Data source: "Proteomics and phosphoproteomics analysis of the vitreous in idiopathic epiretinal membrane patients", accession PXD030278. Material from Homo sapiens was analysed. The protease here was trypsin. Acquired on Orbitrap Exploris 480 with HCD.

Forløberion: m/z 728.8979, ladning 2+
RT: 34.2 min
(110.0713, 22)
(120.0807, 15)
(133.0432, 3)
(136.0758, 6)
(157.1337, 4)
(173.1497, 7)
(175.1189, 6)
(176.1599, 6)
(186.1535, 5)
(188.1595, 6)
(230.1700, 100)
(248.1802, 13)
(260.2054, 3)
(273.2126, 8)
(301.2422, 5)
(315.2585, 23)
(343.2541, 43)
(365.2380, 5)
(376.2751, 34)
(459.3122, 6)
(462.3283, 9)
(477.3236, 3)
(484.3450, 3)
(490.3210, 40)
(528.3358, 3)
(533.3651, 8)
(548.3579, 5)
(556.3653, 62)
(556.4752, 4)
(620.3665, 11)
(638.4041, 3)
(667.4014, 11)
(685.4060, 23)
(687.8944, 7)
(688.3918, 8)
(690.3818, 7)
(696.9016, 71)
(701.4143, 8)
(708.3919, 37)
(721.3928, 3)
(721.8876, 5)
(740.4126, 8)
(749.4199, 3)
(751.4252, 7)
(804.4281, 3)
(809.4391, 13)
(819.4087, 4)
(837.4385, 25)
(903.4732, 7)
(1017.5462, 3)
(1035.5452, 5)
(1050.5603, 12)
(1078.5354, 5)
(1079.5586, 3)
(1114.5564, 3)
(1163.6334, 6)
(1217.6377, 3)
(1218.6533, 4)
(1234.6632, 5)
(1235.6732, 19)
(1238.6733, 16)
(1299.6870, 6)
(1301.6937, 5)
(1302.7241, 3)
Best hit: (tmt)-LFW(diox)EPM(ox)K(tmt)
Confidence: 80%
Alternatives: (tmt)-LFW(diox)EP(ox)MK(tmt) (prob. 10%)
The doubt is over which residue is modified.
Observed mass: 1455.781 Da
Assigned peaks under the best match: 120.0807: imm F; 230.1700: tag ion; 315.2585: a(1); 343.2541: b(1); 376.2751: y(1); 459.3122: y(2)-CH4SO; 462.3283: a(2); 490.3210: b(2); 556.3653: y(3)-CH4SO; 620.3665: y(3); 685.4060: y(4)-CH4SO; 690.3818: b(3)-H2O; 696.9016: precursor-CH4SO 2+; 708.3919: b(3); 749.4199: y(4); 809.4391: a(4); 819.4087: b(4)-H2O; 837.4385: b(4); 903.4732: y(5)-CH4SO; 1114.5564: y(6)